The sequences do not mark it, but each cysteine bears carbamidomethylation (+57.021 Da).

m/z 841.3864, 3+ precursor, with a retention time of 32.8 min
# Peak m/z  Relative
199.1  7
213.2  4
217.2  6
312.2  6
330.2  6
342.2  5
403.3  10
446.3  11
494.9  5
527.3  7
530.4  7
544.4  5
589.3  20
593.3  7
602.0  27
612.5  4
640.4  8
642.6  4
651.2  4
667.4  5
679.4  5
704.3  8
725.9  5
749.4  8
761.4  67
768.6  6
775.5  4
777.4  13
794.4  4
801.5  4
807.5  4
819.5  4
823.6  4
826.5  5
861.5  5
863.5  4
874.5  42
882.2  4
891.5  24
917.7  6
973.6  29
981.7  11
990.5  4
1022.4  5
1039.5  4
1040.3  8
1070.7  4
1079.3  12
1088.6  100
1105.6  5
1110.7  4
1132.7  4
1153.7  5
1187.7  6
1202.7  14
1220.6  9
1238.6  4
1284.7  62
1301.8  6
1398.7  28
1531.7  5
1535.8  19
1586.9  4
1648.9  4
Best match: ESMPDEANIHNPVDVIGDADVER (99%)
Precursor mass error: -0.7 ppm | Intensity explained: 63% | Neutral mass: 2521.137 Da | Order not fixed by the main ion series: E1-S2, M3-P4, D5-E6, N8-I9, A19-D20, V21-R23
Annotated peaks: 199.1 = b2-H2O; 217.2 = b2; 330.2 = b3-H2O; 403.3 = y3; 589.3 = y5; 704.3 = y6; 761.4 = y7; 768.6 = y14^2; 775.5 = b14^2; 874.5 = y8; 882.2 = y16^2; 917.7 = y17^2; 973.6 = y9; 1039.5 = y19^2; 1079.3 = y20-H2O^2; 1088.6 = y10; 1153.7 = y21^2; 1187.7 = y11; 1220.6 = b11-H2O; 1238.6 = b11; 1284.7 = y12; 1398.7 = y13; 1531.7 = b14-H2O; 1535.8 = y14

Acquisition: Sample conditions: run type: fraction series; organism: Candidatus Nanohaloarchaeum antarcticus with Halorubrum lacusprofundi (enrichment co-culture); material: cells (whole cell protein extract); extract: SDS-PAGE gel slice, in-gel trypsin digest; fraction: gel slice 95-175 kDa. Protease: trypsin. For these measurements the instrument was Orbitrap Fusion Lumos. Fragment tolerance: 0.5 m/z.